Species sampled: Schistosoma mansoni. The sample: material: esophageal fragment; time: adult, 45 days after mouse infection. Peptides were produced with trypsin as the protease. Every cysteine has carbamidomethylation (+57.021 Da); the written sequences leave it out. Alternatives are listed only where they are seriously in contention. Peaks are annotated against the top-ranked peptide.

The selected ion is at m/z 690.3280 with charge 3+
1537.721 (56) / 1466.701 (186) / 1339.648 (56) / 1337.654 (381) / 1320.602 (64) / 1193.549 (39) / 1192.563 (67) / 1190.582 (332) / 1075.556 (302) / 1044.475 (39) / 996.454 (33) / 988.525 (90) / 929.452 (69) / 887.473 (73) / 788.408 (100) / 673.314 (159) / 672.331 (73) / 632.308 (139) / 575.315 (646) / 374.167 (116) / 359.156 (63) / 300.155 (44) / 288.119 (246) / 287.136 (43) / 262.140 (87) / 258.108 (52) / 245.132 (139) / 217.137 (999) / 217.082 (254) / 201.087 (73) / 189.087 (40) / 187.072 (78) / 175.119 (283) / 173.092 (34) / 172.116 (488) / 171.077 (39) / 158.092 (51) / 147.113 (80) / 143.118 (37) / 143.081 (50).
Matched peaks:
* 147.113 = y1 +K
* 262.140 = y2 +D
* 632.308 = y5 +PCI
* 788.408 = y6 +R
* 887.473 = y7 +V
* 988.525 = y8 +T
* 1075.556 = y9 +S
* 1190.582 = y10 +D
* 1337.654 = y11 +F
* 1466.701 = y12 +E
* 1537.721 = y13 +A
* 245.132 = b2 +MI
* 217.137 = a2
* 143.081 = int(AA)
* 171.077 = int(ST-H2O)
* 173.092 = int(AE-CO)
* 187.072 = int(DA)
* 189.087 = int(ST)
* 201.087 = int(AE)
* 217.082 = int(TD)
* 258.108 = int(DAA)
* 288.119 = int(TDA)
* 359.156 = int(TDAA)
Candidates:
  MITDAAEFDSTVRPCIDK - very high
Calculated monoisotopic mass: 2067.9605 Da
Matched intensity: 63%
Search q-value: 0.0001
Measured neutral mass: 2067.962 Da
Order not shown by the fragments: M1-I2, T3-A5, P14-I16